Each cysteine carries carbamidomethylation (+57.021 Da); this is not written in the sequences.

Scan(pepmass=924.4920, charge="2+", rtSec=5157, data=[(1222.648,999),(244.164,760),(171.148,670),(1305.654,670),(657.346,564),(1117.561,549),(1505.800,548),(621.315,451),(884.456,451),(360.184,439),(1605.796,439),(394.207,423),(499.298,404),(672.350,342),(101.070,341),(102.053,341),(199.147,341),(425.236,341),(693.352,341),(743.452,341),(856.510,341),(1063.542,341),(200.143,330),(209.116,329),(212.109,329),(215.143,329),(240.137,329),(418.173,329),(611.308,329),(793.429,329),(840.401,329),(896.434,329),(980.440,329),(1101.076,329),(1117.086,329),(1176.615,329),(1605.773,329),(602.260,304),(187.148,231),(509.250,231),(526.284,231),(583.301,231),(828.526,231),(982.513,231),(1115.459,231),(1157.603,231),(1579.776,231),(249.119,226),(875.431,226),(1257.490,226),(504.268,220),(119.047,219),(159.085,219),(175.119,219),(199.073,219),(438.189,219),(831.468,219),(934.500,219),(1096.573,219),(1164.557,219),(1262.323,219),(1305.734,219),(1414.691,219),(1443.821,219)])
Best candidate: TLQSLEIELQSQLSMK, highly likely
Calculated monoisotopic mass: 1846.9710 Da
Intensity explained: 17%
Bond coverage: 6 of 15
Precursor neutral mass: 1846.969 Da
Residues whose order the peaks leave open: T1-Q3, S4-L5, L9-Q10, S11-K16
Ion assignments: y11 (1305.654), y13 (1505.800), b6 (672.350), Imm-Q (101.070), Imm-E (102.053), y6 (693.352), y9 (1063.542), y10 (1176.615), b5-NH3 (526.284), y8 (934.500)

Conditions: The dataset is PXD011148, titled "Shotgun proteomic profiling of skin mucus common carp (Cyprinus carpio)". Taxon: Cyprinus carpio. Recorded for this sample: material: skin mucus; treatment: Ichthyophthirius multifiliis exposure by cohabitation; time: 1 day post-exposure; group: exposed 1 day. The enzyme used for digestion was trypsin. Spectrometer: TripleTOF 5600.